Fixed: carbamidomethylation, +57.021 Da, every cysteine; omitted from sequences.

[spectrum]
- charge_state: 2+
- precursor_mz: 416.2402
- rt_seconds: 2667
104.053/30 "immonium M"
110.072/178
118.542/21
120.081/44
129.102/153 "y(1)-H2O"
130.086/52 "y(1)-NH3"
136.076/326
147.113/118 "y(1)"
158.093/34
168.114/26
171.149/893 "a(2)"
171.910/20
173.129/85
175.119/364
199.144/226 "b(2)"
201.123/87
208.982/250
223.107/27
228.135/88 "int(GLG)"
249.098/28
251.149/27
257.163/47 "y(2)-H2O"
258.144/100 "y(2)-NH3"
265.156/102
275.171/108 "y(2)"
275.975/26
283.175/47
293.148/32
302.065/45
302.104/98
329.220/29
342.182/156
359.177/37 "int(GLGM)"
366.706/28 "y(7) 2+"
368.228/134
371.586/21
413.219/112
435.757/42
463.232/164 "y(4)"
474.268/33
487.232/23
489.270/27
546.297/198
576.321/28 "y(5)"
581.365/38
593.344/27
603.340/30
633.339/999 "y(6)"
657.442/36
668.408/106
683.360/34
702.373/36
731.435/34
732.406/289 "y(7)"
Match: VVGLGMQK, probability 0.99
Theoretical neutral mass: 830.4684 Da; Precursor mass error: -3.1 ppm; Bonds covered: 6 of 7; Source protein: Magnesium-transporting ATPase (BSQ49_00790, A0A3S6QRV6); Precursor neutral mass: 830.466 Da; Order not shown by the fragments: G5-M6

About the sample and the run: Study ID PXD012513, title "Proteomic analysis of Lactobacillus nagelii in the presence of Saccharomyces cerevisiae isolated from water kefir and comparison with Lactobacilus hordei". Sample details: organism: Liquorilactobacillus hordei; strain: TMW 1.1822; material: whole culture cells; treatment: none (single culture); time: 10 hour; medium: water kefir medium. Protease used: trypsin. Peptides were fragmented with HCD and the spectra were recorded on Q Exactive HF.